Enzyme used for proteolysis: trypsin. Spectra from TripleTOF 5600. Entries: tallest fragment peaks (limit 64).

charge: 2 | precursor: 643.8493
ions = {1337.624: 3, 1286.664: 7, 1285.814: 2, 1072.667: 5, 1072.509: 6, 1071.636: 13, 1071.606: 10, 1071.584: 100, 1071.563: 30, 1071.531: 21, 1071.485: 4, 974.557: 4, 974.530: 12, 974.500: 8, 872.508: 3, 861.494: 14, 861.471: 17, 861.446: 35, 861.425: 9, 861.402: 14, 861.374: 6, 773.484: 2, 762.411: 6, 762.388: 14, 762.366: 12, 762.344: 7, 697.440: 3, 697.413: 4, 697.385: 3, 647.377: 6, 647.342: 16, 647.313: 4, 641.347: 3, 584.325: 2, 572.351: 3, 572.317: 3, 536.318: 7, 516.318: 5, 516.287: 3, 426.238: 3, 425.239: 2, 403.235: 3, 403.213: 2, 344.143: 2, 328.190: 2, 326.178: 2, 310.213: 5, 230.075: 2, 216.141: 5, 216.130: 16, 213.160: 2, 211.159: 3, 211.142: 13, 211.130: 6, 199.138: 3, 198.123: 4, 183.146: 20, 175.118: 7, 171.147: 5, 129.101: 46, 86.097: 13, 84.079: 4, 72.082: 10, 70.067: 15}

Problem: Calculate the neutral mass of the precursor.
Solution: 1285.684 Da, found by subtracting 1.00728 from the m/z and multiplying the difference by 2.

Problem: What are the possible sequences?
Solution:
1. SKPIVDMILDR (confidence 0.99)

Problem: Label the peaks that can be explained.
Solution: 175.118 = y1 +R | 403.235 = y3 +LD | 516.318 = y4 +I | 647.342 = y5 +M | 762.388 = y6 +D | 861.446 = y7 +V | 974.530 = y8 +I | 1071.584 = y9 +P | 536.318 = y9++ | 216.130 = b2 +SK | 198.123 = b2-H2O | 183.146 = internal-PI-CO | 211.142 = internal-PI | 213.160 = internal-IV | 310.213 = internal-PIV | 328.190 = internal-IVD | 425.239 = internal-PIVD | 70.067 = immonium P | 72.082 = immonium V | 84.079 = immonium K-NH3 | 86.097 = immonium L/I

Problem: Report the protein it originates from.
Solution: 6-phosphogluconate dehydrogenase, decarboxylating (Lreu_1766, A5VMD1, Limosilactobacillus reuteri), residues 253 to 263.

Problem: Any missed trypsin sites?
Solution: None.

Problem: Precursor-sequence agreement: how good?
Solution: Error in ppm: -17.4 (calculated m/z 643.8605).